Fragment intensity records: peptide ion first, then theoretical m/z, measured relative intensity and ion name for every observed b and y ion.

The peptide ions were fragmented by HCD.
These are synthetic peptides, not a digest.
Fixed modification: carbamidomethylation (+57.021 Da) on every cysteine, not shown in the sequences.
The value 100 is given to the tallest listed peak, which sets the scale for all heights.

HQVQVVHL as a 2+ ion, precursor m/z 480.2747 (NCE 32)
269.161:100 y(2)
592.320:59 b(5)
691.389:57 b(6)
266.125:43 b(2)
493.252:28 b(4)
694.425:19 y(6)
365.193:17 b(3)
368.229:14 y(3)
414.727:14 b(7)^2
822.483:10 y(7)
132.102:9 y(1)
467.298:7 y(4)
247.130:6 b(4)^2
595.356:5 y(5)
828.448:3 b(7)
296.664:2 b(5)^2

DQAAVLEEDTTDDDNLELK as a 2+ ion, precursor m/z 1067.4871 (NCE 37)
315.130:100 b(3)
244.093:82 b(2)
386.167:55 b(4)
616.366:15 y(5)
260.197:13 y(2)
731.393:11 y(6)
485.235:9 b(5)
846.420:9 y(7)
502.324:8 y(4)
147.113:7 y(1)
389.239:7 y(3)
1163.543:7 y(10)
1062.495:6 y(9)
961.447:5 y(8)
1278.570:5 y(11)
1649.739:5 y(14)
1407.612:4 y(12)
1536.655:4 y(13)

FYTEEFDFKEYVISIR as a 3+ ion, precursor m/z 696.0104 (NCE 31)
888.446:100 y(14)^2
879.493:53 y(7)
750.451:35 y(6)
311.139:24 b(2)
488.319:24 y(4)
773.401:24 y(12)^2
837.922:24 y(13)^2
1007.588:23 y(8)
375.235:21 y(3)
708.880:20 y(11)^2
969.978:18 y(15)^2
587.388:17 y(5)
1269.684:14 y(10)
1154.657:13 y(9)
175.119:11 y(1)
577.832:11 y(9)^2
635.346:7 y(10)^2
504.298:5 y(8)^2
1416.752:4 y(11)
412.187:2 b(3)